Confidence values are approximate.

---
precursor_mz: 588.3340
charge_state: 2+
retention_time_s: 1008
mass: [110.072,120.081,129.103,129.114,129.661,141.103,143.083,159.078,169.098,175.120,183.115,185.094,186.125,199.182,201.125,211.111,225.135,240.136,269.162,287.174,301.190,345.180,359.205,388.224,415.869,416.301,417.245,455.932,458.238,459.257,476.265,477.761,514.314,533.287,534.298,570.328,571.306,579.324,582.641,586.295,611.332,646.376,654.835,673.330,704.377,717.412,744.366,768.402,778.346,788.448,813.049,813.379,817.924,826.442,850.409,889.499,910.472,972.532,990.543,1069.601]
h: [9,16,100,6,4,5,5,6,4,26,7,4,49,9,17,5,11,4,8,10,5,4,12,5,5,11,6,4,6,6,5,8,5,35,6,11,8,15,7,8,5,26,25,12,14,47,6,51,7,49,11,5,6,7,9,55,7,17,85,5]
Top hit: GKTTAALGMGLR
Estimated confidence: 0.99
Formula: C49H90N16O15S; Calculated monoisotopic mass: 1174.6492 Da; Backbone bonds with an ion: 8 of 11; Measured neutral mass: 1174.653 Da; Stretches of unproven order: G1-K2, M9-L11
Labelled peaks: imm R at 129.114 | int AA at 143.083 | b2-17 at 169.098 | y1 at 175.120 | b2 at 186.125 | b3-18 at 269.162 | b3 at 287.174 | int TTAA at 345.180 | y7^2+ at 359.205 | b4 at 388.224 | b5 at 459.257 | y4 at 476.265 | y5 at 533.287 | prec-18^2+ at 579.324 | y6 at 646.376 | y7 at 717.412 | y8 at 788.448 | y9 at 889.499 | y10-18 at 972.532 | y10 at 990.543

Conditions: The analysed material came from Desulfofundulus sp. TPOSR. The sample: strain: TPOSR (DSM 110707); genome: GCF_011393055.1; material: cells; treatment: lactate (20 mM) as electron donor; time: mid-exponential phase. The digest was prepared with trypsin. Instrument: Orbitrap Exploris 480, HCD.